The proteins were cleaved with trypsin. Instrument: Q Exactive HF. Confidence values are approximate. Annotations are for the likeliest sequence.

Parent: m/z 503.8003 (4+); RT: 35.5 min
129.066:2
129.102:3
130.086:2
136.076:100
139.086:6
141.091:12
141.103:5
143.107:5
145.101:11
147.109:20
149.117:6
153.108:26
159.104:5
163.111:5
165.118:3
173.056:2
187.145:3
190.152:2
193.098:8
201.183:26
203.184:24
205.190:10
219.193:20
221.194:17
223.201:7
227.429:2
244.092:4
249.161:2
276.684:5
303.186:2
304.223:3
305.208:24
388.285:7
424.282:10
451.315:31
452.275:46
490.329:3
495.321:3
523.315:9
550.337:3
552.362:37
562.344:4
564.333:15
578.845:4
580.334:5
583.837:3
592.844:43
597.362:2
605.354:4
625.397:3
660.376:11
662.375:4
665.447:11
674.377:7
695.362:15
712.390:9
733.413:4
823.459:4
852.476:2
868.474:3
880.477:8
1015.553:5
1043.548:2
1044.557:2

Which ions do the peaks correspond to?
451.315 = y1 +K(+304.21), 552.362 = y2 +T, 276.684 = y2++, 665.447 = y3 +L, 452.275 = b1 +(+304.21)-F, 523.315 = b2 +A, 580.334 = b3 +G, 695.362 = b4 +D, 564.333 = b5++ +K(+304.21), 592.844 = b6++ +G, 674.377 = b7++ +Y, 583.837 = b6-H2O++, 424.282 = a1, 495.321 = a2, 129.066 = int. AG, 173.056 = int. GD, 244.092 = int. AGD, 490.329 = int. K(+304.21)G, 605.354 = int. GDK(+304.21), 662.375 = int. GDK(+304.21)G, 136.076 = Y immonium, 305.208 = cleaved tag

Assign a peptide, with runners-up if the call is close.
(+304.21)-FAGDK(+304.21)GYLTK(+304.21) - 99%

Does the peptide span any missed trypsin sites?
The sequence shows 1: after K5.

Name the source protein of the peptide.
Protein S100-A10 (A0A8C2QSK3), residues 19 to 28 (shared; other genes: 1).

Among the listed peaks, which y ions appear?
y1, y2 and y3.